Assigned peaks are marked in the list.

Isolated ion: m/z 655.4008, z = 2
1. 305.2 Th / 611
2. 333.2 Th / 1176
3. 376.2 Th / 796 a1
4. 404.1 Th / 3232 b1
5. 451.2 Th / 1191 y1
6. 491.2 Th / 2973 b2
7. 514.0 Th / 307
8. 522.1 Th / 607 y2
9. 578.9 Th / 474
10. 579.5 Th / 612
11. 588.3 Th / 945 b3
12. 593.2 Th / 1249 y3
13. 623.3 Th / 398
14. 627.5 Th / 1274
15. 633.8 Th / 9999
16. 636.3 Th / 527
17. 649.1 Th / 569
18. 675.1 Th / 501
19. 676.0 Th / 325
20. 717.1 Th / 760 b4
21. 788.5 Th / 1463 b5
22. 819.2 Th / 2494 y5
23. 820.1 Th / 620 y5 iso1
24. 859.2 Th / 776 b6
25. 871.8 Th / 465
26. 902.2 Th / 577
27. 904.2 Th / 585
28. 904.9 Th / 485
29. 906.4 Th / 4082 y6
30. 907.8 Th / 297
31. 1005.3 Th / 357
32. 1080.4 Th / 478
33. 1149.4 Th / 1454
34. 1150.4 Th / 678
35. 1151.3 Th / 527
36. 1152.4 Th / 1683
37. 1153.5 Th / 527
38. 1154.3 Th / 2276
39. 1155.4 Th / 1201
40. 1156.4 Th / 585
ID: [TMTpro]-VSPEAAK[TMTpro] (0.99)
Modifications: a TMTpro tag on the N-terminus and a TMTpro tag on K7
Elemental formula: C46[13C]14H102N10[15N]4O17
Explained intensity: 42%
Cleavages seen: 6 of 6
Residues the ladder does not order: none

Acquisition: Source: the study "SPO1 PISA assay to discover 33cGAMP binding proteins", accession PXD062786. The sample was sourced from Bacillus phage SPO1. Experimental condition: material: phage-infected cell lysate; extract: soluble protein after heat treatment (PISA); multiplexed conditions: buffer control, 3′3′-cGAMP 200 µM, 3′3′-cGG 200 µM; heat gradient 48–58 °C. Peptides were produced with trypsin as the protease. For these measurements the instrument was Orbitrap Eclipse and fragmentation was done by CID. Fragment masses are of low resolution, good to about 0.5 m/z.